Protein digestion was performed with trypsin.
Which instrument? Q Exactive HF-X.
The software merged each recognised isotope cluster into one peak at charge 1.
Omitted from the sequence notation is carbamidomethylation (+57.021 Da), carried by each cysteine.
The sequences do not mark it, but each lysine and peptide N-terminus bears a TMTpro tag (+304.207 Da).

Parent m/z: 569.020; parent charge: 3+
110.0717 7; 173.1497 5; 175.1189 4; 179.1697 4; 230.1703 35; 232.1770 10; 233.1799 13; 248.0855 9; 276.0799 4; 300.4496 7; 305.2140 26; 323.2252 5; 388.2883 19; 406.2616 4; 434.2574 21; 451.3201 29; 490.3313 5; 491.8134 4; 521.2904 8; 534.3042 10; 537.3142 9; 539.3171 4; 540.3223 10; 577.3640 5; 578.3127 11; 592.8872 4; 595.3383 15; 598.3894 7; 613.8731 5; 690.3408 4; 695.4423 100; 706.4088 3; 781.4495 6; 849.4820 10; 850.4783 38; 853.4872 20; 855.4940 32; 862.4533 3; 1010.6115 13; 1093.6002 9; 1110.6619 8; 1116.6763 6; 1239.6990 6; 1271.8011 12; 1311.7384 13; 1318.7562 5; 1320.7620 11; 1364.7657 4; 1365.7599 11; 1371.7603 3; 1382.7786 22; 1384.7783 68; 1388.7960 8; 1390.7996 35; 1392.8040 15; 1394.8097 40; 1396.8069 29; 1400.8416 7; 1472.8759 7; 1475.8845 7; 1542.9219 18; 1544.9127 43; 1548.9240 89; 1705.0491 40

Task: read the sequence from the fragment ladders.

For precursor m/z 569.020 and charge 3+: neutral mass 1704.038 Da.

The y series is read from the C-terminus and starts from water plus a proton (19.018):
y1 451.3201: +432.3023 = K(+304.21)
y2 598.3894: +147.0693 = F
y3 695.4423: +97.0529 = P
y? 1271.8011: +576.3588 = a gap, not read here
From: last y ion; to: whole peptide (MH+); difference: 433.24 = E with the terminal +304.21

b ladder (N-terminus first), start = proton (1.007):
b1 434.2574: +433.2501 = E with the terminal +304.21
b2 521.2904: +87.0330 = S
b3 578.3127: +57.0223 = G
b4 1010.6115: +432.2988 = K(+304.21)
What remains between the final b ion and the whole peptide (MH+, less water)? 676.42 = a gap, not read here

With a calculated mass of 1704.039 Da, ESGKPFK is the matched peptide.

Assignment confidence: 99%
Ion assignments:
695.4423  y3
1705.0491  precursor
451.3201  y1
305.2140  tag ion
434.2574  b1
1010.6115  b4
1271.8011  y6
578.3127  b3
521.2904  b2
598.3894  y2
577.3640  int(SGK)
406.2616  a1
592.8872  y5^2